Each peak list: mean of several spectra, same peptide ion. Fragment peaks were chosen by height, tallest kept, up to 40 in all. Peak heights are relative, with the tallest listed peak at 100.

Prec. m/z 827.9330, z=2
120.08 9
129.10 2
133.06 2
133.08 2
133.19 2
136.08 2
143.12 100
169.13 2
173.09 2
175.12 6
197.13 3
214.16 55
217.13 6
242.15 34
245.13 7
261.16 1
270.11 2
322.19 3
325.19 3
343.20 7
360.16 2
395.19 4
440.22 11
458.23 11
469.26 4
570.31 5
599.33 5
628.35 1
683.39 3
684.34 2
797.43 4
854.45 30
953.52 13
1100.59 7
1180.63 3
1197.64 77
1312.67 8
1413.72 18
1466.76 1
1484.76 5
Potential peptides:
1) (+57.02)-IATDPFVGNLTFFR	very strong, 99%
Elemental formula: C78H115N19O21 | Share of listed intensity explained: 95% | Protein: Elongation factor G (fusA, P0A6M8) | Protein positions: 324-337 | Taxon: Escherichia coli | Stretches of unproven order: none
Peak labels:
m/z 143.12: a1
m/z 1197.64: y10
m/z 214.16: a2
m/z 242.15: b2
m/z 854.45: y7
m/z 1413.72: y12
m/z 953.52: y8
m/z 440.22: b4-H2O
m/z 458.23: b4
m/z 120.08: immonium F
m/z 1312.67: y11
m/z 245.13: internal-PF
m/z 343.20: b3
m/z 1100.59: y9
m/z 175.12: y1
m/z 217.13: internal-PF-CO
m/z 1484.76: y13
m/z 599.33: y10^2+
m/z 570.31: y4
m/z 797.43: y6
m/z 469.26: y3
m/z 322.19: y2
m/z 325.19: b3-H2O
m/z 1180.63: y10-NH3
m/z 683.39: y5
m/z 360.16: internal-DPF
m/z 173.09: internal-AT
m/z 684.34: b6-H2O
m/z 628.35: internal-PFVGNL

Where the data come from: The sample was prepared from Escherichia coli. Fragmentation: HCD.